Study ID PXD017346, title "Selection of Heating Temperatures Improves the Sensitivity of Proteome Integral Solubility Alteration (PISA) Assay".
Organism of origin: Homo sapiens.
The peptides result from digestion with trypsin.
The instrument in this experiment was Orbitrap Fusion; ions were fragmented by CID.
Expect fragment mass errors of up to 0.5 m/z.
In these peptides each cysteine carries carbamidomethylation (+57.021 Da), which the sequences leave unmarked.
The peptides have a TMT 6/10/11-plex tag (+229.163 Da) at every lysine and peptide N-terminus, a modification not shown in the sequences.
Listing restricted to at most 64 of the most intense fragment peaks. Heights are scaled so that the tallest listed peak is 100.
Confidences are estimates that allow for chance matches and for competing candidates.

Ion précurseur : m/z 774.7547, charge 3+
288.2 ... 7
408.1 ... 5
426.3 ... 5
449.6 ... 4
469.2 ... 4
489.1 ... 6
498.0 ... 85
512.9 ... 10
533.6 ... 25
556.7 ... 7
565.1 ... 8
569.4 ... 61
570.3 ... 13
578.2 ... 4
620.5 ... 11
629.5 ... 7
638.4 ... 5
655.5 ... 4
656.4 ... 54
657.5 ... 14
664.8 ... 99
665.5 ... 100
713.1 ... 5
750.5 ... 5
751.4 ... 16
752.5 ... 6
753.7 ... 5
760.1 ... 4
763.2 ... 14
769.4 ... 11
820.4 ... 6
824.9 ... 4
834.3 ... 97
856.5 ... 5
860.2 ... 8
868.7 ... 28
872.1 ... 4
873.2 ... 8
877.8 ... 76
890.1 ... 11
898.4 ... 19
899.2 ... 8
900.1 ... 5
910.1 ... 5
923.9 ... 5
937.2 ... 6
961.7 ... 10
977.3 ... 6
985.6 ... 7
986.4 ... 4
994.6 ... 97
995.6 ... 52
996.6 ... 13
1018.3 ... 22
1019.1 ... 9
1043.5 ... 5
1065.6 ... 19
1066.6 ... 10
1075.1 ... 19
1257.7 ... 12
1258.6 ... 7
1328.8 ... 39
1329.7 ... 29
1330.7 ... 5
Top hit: MGGYLFSGSQAPQLSPALLR (almost certain)
Modified residues: only the fixed ones; Chemical formula: C102[13C]4H169N26[15N]O29S; Mass error: +0.8 ppm; Matched intensity: 76%; Backbone bonds with an ion: 11 of 19; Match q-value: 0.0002; Species: Homo sapiens; Measured neutral mass: 2321.242 Da; Order taken from the database: M1-L5, G8-Q10, P12-Q13, P16-A17
Peak annotations:
288.2 ... 7 y(2)+
408.1 ... 5 ?
426.3 ... 5 ?
449.6 ... 4 ?
469.2 ... 4 ?
489.1 ... 6 ?
498.0 ... 85 y(9)++
512.9 ... 10 ?
533.6 ... 25 y(10)++
556.7 ... 7 ?
565.1 ... 8 ?
569.4 ... 61 y(5)+
570.3 ... 13 y(5)+ 13C
578.2 ... 4 ?
620.5 ... 11 b(10)-H2O++
629.5 ... 7 b(10)++
638.4 ... 5 ?
655.5 ... 4 ?
656.4 ... 54 y(6)+
657.5 ... 14 y(6)+ 13C
664.8 ... 99 b(11)++
665.5 ... 100 ?
713.1 ... 5 ?
750.5 ... 5 ?
751.4 ... 16 b(5)+
752.5 ... 6 ?
753.7 ... 5 ?
760.1 ... 4 ?
763.2 ... 14 ?
769.4 ... 11 y(7)+
820.4 ... 6 ?
824.9 ... 4 b(14)-H2O++
834.3 ... 97 b(14)++
856.5 ... 5 ?
860.2 ... 8 ?
868.7 ... 28 b(15)-H2O++
872.1 ... 4 ?
873.2 ... 8 ?
877.8 ... 76 b(15)++
890.1 ... 11 ?
898.4 ... 19 b(6)+
899.2 ... 8 b(6)+ 13C
900.1 ... 5 ?
910.1 ... 5 ?
923.9 ... 5 ?
937.2 ... 6 ?
961.7 ... 10 b(17)++
977.3 ... 6 ?
985.6 ... 7 b(7)+
986.4 ... 4 b(7)+ 13C
994.6 ... 97 y(9)+
995.6 ... 52 y(9)+ 13C
996.6 ... 13 ?
1018.3 ... 22 b(18)++
1019.1 ... 9 ?
1043.5 ... 5 ?
1065.6 ... 19 y(10)+
1066.6 ... 10 y(10)+ 13C
1075.1 ... 19 b(19)++
1257.7 ... 12 b(10)+
1258.6 ... 7 b(10)+ 13C
1328.8 ... 39 b(11)+
1329.7 ... 29 b(11)+ 13C
1330.7 ... 5 ?